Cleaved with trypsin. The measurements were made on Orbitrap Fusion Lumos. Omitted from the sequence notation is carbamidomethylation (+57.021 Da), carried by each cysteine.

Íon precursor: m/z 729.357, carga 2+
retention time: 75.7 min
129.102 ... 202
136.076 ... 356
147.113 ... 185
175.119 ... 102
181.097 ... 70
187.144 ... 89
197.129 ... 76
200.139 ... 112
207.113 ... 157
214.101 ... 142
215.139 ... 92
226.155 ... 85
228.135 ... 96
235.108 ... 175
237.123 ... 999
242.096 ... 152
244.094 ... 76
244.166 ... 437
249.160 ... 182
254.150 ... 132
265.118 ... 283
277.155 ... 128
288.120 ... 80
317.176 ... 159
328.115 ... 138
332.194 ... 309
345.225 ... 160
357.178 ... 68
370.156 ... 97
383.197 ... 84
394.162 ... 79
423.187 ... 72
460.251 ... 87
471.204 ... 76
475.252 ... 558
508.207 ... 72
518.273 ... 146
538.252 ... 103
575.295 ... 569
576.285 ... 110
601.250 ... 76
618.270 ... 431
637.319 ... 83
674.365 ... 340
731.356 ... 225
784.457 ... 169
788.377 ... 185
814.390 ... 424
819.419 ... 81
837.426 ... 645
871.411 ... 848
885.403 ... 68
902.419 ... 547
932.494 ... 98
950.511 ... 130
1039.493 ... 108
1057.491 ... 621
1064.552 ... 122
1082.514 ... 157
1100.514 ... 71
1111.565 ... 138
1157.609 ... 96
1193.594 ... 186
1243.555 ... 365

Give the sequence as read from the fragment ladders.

With m/z 729.357 and charge 2+, the precursor has a neutral mass of 1456.699 Da.

y series, reading in from the C-terminus, initial value water plus a proton (19.018):
y1 147.113: +128.095 = K
y3 332.194: +185.081 = a gap that could be A + N, or G + Q
y4 518.273: +186.079 = W
y5 575.295: +57.022 = G
y6 674.365: +99.070 = V
y7 837.426: +163.061 = Y
y8 950.511: +113.085 = L/I
y9 1064.552: +114.041 = N
y10 1193.594: +129.042 = E
Final y -> MH+: 264.11 = a gap that could be T + Y

In the b series, reading runs from the N-terminus and begins at a proton (1.007):
b2 265.118: +264.111 = a gap that could be T + Y
b3 394.162: +129.044 = E
b4 508.207: +114.045 = N

So far the sequence reads {264.111}ENLYVGW{185.081}K, with masses in place of the unread parts. Mass does not tell L from I, so L stands for either.

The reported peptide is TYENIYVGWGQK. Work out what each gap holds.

- TY: calculated 264.111, observed 264.111
- GQ: calculated 185.080, observed 185.081
Its calculated mass is 1456.699 Da, and the precursor gives 1456.699.

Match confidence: near certain, 99%
Ion assignments: 129.102: y1-H2O, 136.076: imm(Y), 147.113: y1, 237.123: a2, 265.118: b2, 332.194: y3, 357.178: internal-ENI, 394.162: b3, 508.207: b4, 518.273: y4, 575.295: y5, 674.365: y6, 837.426: y7, 950.511: y8, 1064.552: y9, 1193.594: y10